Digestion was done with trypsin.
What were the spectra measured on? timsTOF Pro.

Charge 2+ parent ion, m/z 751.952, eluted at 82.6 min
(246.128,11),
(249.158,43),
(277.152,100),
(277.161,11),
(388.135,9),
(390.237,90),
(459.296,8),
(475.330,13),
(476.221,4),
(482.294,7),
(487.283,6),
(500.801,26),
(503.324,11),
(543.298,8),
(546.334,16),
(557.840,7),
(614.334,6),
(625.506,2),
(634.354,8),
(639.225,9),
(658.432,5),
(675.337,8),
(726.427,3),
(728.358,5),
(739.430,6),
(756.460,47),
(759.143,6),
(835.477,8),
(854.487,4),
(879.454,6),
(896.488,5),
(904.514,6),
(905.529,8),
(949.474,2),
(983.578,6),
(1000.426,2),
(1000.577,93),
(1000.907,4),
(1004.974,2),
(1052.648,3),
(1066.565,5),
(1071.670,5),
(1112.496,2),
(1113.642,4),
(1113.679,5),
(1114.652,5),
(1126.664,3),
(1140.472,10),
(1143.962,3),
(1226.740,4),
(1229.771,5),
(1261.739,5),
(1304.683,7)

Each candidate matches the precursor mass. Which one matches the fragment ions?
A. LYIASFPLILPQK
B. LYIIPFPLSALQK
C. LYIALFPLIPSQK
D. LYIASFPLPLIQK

Answer: B
Matching b and y ions: 5 for A, 10 for B, 4 for C and 5 for D.

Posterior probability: 99%
Fragment assignments:
ion	m/z
a2	249.16
b2	277.15
b3	390.24
y4	459.30
a4	475.33
int PLSAL	482.29
y9²⁺	500.80
b4	503.32
y5	546.33
y7-NH3	739.43
y7	756.46
y9	1000.58
y10	1113.68
y11	1226.74